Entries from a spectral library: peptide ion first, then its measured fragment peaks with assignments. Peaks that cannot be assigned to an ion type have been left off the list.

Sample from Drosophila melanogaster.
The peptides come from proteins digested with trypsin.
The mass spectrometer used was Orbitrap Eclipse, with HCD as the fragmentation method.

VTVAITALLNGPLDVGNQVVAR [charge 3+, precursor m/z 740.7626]
m/z = 173.128; y = 112; label = a2
m/z = 175.119; y = 106; label = y1
m/z = 183.112; y = 103; label = b2-H2O
m/z = 183.149; y = 91; label = internal-PL-CO
m/z = 185.128; y = 78; label = internal-AI
m/z = 197.128; y = 90; label = internal-IT-H2O
m/z = 201.123; y = 193; label = b2
m/z = 211.144; y = 87; label = internal-PL
m/z = 215.139; y = 80; label = internal-IT
m/z = 228.134; y = 94; label = internal-LN
m/z = 246.156; y = 197; label = y2
m/z = 268.165; y = 132; label = internal-GPL
m/z = 272.161; y = 102; label = internal-TVA
m/z = 282.181; y = 195; label = b3-H2O
m/z = 286.176; y = 112; label = internal-AIT
m/z = 300.192; y = 80; label = b3
m/z = 326.171; y = 119; label = internal-PLD
m/z = 345.223; y = 145; label = y3
m/z = 371.229; y = 176; label = b4
m/z = 444.292; y = 96; label = y4
m/z = 466.302; y = 87; label = b5-H2O
m/z = 584.327; y = 129; label = y11++
m/z = 638.388; y = 137; label = b7-H2O
m/z = 656.399; y = 83; label = b7
m/z = 686.393; y = 172; label = y6
m/z = 743.415; y = 1000; label = y7
m/z = 842.483; y = 410; label = y8
m/z = 957.510; y = 503; label = y9
m/z = 1053.624; y = 96; label = b11
m/z = 1070.591; y = 143; label = y10
m/z = 1167.647; y = 255; label = y11
m/z = 1224.668; y = 226; label = y12
m/z = 1338.711; y = 177; label = y13
m/z = 1434.769; y = 83; label = y14-NH3
Reliability: high, 99%